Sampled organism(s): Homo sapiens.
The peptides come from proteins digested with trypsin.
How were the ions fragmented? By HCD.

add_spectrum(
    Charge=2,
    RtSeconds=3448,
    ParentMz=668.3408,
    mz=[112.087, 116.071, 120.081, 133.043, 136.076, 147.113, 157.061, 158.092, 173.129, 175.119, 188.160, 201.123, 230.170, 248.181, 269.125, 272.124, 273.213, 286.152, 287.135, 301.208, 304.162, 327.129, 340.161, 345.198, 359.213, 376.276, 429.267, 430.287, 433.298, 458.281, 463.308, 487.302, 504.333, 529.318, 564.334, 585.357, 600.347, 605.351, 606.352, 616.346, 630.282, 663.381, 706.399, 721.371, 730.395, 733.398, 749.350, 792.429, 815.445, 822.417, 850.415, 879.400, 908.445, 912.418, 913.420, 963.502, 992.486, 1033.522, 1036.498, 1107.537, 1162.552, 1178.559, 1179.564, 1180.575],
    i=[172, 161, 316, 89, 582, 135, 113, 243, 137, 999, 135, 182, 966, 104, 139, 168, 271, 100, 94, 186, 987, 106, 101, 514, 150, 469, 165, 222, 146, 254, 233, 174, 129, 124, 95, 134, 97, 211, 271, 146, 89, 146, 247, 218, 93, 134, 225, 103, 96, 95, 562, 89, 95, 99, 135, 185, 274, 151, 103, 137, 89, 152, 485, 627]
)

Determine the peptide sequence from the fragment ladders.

The 2+ precursor at m/z 668.3408 corresponds to a neutral mass of 1334.667 Da.

y series, C-terminal residue first, counted from water plus a proton (19.018):
y1 175.119: +156.101 = R
y2 304.162: +129.043 = E
y(n) 630.282: +326.120 = tentatively Y + Y
End of the y ladder to MH+: 705.39 = unidentified residues

Take a proton (1.007) as the start and read the b series from the N-terminus:
b1 345.198: +344.191 = D with the terminal +229.16
b2 458.281: +113.083 = L/I
b3 605.351: +147.070 = F
b4 706.399: +101.048 = T

From these steps alone: [+229.1629]-DLFT{326.120}ER. Mass does not tell L from I, so L stands for either.

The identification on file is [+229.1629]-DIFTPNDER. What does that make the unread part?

PND weighs 326.123, for the gap of 326.120.
The peptide's calculated mass is 1334.667 Da.

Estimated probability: 99%
Fragment matches:
  112.09 Imm-R-NH3
  120.08 Imm-F
  158.09 y1-NH3
  175.12 y1
  230.17 intact tag
  286.15 y2-H2O
  287.14 y2-NH3
  304.16 y2
  327.13 PND internal
  345.20 b1
  430.29 a2
  458.28 b2
  605.35 b3
  630.28 y5
  706.40 b4